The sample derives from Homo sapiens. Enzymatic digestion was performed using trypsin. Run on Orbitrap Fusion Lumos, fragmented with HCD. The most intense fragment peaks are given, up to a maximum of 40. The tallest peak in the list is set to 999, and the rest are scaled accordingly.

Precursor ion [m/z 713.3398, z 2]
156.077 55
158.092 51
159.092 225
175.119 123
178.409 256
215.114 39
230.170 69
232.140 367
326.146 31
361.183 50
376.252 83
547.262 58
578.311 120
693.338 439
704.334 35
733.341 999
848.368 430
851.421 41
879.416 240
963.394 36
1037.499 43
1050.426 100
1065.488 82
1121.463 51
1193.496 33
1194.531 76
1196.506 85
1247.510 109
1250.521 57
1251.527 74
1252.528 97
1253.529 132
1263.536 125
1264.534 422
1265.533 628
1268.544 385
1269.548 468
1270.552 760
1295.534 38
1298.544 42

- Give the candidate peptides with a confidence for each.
  [TMTpro]-ASDDWWEGR, very strong

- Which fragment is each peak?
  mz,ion
158.092,y1-NH3
159.092,immonium W
175.119,y1
215.114,y2-NH3
232.140,y2
361.183,y3
376.252,b1
547.262,y4
578.311,b3
693.338,b4
704.334,precursor-H2O^2
733.341,y5
848.368,y6
851.421,a5
879.416,b5
963.394,y7
1037.499,a6
1050.426,y8
1065.488,b6
1194.531,b7

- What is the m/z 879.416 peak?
  The ion at m/z 879.416 is b5, corresponding to the first 5 residues (ASDDW), charge 1+.

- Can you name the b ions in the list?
  b1, b3, b4, b5, b6 and b7.